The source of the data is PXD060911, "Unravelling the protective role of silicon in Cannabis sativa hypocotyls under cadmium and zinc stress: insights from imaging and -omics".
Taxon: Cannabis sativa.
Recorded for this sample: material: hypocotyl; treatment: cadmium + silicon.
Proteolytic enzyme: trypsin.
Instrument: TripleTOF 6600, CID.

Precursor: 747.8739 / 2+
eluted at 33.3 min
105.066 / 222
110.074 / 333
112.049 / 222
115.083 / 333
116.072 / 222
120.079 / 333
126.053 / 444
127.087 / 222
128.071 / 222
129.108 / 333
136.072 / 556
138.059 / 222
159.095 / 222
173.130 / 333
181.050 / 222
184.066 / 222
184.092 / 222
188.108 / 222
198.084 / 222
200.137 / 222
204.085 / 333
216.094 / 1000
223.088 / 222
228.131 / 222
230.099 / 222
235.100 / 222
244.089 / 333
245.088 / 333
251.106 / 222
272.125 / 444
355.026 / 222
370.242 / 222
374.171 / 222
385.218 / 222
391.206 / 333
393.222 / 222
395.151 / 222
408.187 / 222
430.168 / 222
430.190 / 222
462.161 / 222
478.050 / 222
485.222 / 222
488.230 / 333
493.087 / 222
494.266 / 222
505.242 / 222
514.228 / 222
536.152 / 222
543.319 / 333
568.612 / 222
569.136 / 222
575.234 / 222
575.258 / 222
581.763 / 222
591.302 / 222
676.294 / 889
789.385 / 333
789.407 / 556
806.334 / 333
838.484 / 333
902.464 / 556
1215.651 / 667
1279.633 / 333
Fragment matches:
391.21 → y3+
505.24 → y4+
676.29 → y6+
789.39 → y7+
902.46 → y8+
1279.63 → y11+
216.09 → b2+
430.19 → b4+
374.17 → y3-NH3+
198.08 → b2-H2O+
575.23 → b5-H2O+
136.07 → Y immonium
Possible identities:
1. SQVDYILGNNPM(+15.99)K | 99%
Mods: oxidation on M12
Elemental formula: C64H103N17O22S
Mass error: +9.9 ppm
Measured neutral mass: 1493.733 Da